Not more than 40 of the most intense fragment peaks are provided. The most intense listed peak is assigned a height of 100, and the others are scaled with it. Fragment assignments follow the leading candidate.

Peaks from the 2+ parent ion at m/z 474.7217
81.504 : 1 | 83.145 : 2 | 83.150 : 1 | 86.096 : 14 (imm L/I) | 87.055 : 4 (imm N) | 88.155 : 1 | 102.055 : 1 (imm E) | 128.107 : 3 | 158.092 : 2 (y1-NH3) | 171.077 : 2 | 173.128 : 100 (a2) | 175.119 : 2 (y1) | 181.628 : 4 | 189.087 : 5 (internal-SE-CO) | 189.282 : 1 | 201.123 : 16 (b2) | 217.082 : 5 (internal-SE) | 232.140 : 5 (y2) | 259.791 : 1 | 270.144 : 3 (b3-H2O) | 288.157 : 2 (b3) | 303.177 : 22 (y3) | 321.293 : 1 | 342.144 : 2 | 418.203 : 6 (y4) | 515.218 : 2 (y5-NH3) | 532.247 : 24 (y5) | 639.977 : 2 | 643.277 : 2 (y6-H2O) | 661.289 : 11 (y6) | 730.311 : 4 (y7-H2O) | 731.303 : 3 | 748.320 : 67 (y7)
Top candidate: SLSENDAGR, 99%
Modified residues: none; Molecular formula: C36H61N13O17; Calculated monoisotopic mass: 947.4308 Da; Intensity explained: 92%; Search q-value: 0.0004; Species: Arabidopsis thaliana; Precursor neutral mass: 947.429 Da; Residues the ladder does not order: S1-L2

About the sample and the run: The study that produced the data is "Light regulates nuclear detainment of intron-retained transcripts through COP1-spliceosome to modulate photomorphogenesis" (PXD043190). The biological source of the sample is Arabidopsis thaliana. Experimental condition: genotype: DCS3 overexpression (HA tag); treatment: immunoprecipitation bait DCS3 (HA tag). Proteolysis: trypsin. Spectra were recorded on Orbitrap Fusion using HCD fragmentation.